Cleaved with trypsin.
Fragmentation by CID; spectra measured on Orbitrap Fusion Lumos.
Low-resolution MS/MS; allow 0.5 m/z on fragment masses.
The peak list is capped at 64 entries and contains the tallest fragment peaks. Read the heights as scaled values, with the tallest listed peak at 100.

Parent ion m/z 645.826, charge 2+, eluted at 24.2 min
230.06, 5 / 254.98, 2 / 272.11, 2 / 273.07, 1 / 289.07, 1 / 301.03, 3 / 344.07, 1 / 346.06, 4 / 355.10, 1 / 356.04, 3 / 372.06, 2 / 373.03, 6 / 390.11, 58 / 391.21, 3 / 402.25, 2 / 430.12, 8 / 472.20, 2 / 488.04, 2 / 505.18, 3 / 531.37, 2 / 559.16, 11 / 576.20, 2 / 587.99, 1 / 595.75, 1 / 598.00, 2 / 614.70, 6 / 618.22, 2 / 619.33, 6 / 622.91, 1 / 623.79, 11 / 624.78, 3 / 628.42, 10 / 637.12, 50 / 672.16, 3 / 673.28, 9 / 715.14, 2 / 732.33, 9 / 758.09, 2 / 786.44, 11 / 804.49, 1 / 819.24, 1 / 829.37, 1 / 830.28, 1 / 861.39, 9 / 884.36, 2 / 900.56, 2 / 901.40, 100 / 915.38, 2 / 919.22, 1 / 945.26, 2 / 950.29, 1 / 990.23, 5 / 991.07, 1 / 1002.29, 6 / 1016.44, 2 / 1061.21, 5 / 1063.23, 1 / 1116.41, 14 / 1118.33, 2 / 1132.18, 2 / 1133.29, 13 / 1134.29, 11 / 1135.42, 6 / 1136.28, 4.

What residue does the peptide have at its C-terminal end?
Arginine (R)

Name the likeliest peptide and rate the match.
(+229.16)-AEENLDTNR 99%

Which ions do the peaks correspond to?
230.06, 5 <unassigned> / 254.98, 2 <unassigned> / 272.11, 2 <y2-NH3> / 273.07, 1 <unassigned> / 289.07, 1 <y2> / 301.03, 3 <b1> / 344.07, 1 <unassigned> / 346.06, 4 <unassigned> / 355.10, 1 <unassigned> / 356.04, 3 <unassigned> / 372.06, 2 <unassigned> / 373.03, 6 <y3-NH3> / 390.11, 58 <y3> / 391.21, 3 <y3 isotope> / 402.25, 2 <a2> / 430.12, 8 <b2> / 472.20, 2 <unassigned> / 488.04, 2 <unassigned> / 505.18, 3 <y4> / 531.37, 2 <unassigned> / 559.16, 11 <b3> / 576.20, 2 <unassigned> / 587.99, 1 <unassigned> / 595.75, 1 <unassigned> / 598.00, 2 <unassigned> / 614.70, 6 <unassigned> / 618.22, 2 <unassigned> / 619.33, 6 <unassigned> / 622.91, 1 <unassigned> / 623.79, 11 <unassigned> / 624.78, 3 <unassigned> / 628.42, 10 <unassigned> / 637.12, 50 <p-H2O++> / 672.16, 3 <unassigned> / 673.28, 9 <b4> / 715.14, 2 <unassigned> / 732.33, 9 <y6> / 758.09, 2 <unassigned> / 786.44, 11 <b5> / 804.49, 1 <unassigned> / 819.24, 1 <unassigned> / 829.37, 1 <unassigned> / 830.28, 1 <unassigned> / 861.39, 9 <y7> / 884.36, 2 <unassigned> / 900.56, 2 <unassigned> / 901.40, 100 <b6> / 915.38, 2 <unassigned> / 919.22, 1 <unassigned> / 945.26, 2 <unassigned> / 950.29, 1 <unassigned> / 990.23, 5 <y8> / 991.07, 1 <y8 isotope> / 1002.29, 6 <b7> / 1016.44, 2 <unassigned> / 1061.21, 5 <unassigned> / 1063.23, 1 <unassigned> / 1116.41, 14 <b8> / 1118.33, 2 <unassigned> / 1132.18, 2 <unassigned> / 1133.29, 13 <unassigned> / 1134.29, 11 <unassigned> / 1135.42, 6 <unassigned> / 1136.28, 4 <unassigned>.

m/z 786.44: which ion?
m/z: 786.44 | Ion: b5 | Description: the first 5 residues (AEENL), charge 1+

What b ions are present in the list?
b1, b2, b3, b4, b5, b6, b7 and b8.